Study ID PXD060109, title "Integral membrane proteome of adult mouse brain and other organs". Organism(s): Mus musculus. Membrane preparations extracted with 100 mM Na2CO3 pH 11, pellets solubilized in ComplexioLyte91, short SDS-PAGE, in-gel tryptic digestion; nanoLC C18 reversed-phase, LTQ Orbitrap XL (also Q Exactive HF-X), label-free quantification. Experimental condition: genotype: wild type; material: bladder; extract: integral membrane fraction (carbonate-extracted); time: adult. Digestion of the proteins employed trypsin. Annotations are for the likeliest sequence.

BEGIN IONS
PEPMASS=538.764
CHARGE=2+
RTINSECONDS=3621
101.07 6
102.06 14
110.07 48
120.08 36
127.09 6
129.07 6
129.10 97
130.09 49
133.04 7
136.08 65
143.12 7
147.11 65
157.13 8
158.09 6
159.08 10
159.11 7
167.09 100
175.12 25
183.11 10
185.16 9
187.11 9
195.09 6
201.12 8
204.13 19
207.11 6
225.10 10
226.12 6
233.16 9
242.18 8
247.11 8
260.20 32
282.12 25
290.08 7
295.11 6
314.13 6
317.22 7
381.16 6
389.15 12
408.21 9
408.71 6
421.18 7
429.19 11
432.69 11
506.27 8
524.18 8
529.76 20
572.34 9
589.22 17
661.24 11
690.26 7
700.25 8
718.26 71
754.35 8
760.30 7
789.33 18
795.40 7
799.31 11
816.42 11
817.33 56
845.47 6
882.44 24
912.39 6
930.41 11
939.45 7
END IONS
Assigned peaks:
102.06: E immonium
110.07: H immonium
120.08: F immonium
129.10: y1-H2O
130.09: y1-NH3
133.04: C(cam) immonium
147.11: y1
167.09: a1
242.18: y2-H2O
260.20: y2
282.12: b2
290.08: int. C(cam)E
295.11: b4++
389.15: int. C(cam)EV
429.19: b3
524.18: int. SFC(cam)E
529.76: prec-H2O++
589.22: b4
690.26: a5
700.25: b5-H2O
718.26: b5
789.33: a6
795.40: y6
799.31: b6-H2O
817.33: b6
882.44: y7
930.41: b7
Sequence: H(cam)SFC(cam)EVLK (65%); alternatively (cam)-HSFC(cam)EVLK (25%)
The doubt is over which residue is modified.
Protein match: NADH-ubiquinone oxidoreductase 75 kDa subunit, mitochondrial (Ndufs1, Q91VD9)